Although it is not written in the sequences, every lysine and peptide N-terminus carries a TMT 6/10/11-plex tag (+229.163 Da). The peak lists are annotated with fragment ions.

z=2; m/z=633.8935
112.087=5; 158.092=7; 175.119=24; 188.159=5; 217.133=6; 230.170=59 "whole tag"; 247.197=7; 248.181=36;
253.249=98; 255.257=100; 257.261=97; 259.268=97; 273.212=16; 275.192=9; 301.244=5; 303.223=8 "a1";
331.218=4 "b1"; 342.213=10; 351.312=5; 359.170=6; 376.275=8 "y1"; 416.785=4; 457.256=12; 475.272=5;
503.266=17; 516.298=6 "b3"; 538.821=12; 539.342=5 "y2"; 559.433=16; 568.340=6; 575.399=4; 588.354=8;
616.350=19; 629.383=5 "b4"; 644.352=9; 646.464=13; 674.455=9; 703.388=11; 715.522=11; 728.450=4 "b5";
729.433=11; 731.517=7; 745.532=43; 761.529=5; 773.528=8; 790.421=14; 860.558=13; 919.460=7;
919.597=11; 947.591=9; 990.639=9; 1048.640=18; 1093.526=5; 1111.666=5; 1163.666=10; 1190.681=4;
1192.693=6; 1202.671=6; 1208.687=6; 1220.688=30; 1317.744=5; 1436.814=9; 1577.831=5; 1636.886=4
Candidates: {"TGQLVYK": "possible", "TGQIVYK": "possible"}
Precursor neutral mass: 1265.772 Da

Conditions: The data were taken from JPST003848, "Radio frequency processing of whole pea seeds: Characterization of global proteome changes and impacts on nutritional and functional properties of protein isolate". The sample originates from Lathyrus oleraceus subsp. oleraceus. Sample conditions: material: seed protein isolate. The proteins were cleaved with trypsin. Data were collected on Q Exactive.